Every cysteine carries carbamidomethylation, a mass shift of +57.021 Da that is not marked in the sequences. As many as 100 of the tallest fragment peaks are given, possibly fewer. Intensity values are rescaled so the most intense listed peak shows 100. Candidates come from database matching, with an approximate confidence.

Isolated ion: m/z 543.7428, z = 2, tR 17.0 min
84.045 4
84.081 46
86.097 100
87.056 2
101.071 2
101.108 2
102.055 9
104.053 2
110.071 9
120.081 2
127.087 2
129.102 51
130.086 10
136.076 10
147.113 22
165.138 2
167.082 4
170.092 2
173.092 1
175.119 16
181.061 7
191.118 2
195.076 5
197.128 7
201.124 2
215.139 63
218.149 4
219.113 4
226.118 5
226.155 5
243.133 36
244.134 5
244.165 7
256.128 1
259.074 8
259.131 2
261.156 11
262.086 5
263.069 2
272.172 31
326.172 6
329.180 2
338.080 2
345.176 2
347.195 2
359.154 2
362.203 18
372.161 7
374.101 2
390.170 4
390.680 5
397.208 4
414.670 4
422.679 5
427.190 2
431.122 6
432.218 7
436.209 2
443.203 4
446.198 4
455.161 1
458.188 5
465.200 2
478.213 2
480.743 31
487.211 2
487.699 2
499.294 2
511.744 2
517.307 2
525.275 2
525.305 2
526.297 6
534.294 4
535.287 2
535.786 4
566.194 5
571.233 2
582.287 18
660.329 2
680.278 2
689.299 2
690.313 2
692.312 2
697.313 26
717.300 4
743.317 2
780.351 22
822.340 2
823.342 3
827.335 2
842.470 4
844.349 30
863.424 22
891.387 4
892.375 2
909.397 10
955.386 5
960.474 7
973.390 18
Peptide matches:
- IEM(ox)DGYTNK: very strong
Chemical formula: C45H71N11O18S
Precursor mass error: +1.0 ppm
Intensity explained: 63%
Bond coverage: 7 of 8
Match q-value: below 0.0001
From protein: Uncharacterized protein (100118565, A0A7M6UW47)
Position in protein: 67-75
Organism: Nasonia vitripennis
Peak annotations:
84.05 imm E-H2O
84.08 imm K-NH3
86.10 imm L/I
87.06 imm N
101.11 imm K
102.06 imm E
104.05 imm M
129.10 y(1)-H2O
130.09 y(1)-NH3
136.08 imm Y
147.11 y(1)
215.14 a(2)
243.13 b(2)
261.16 y(2)
263.07 int(M(ox)D)
326.17 b(3)-CH4SO
345.18 y(3)-NH3
362.20 y(3)
372.16 b(3)-H2O
390.17 b(3)
390.68 y(7)-CH4SO++
422.68 y(7)++
511.74 precursor-CH4SO++
582.29 y(5)
697.31 y(6)
780.35 y(7)-CH4SO
844.35 y(7)
909.40 y(8)-CH4SO
955.39 y(8)-H2O
973.39 y(8)

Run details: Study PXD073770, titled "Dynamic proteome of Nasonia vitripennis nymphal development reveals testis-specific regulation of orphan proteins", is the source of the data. The sample comes from Nasonia vitripennis. Protein digestion was performed with trypsin. Instrument | Q Exactive HF.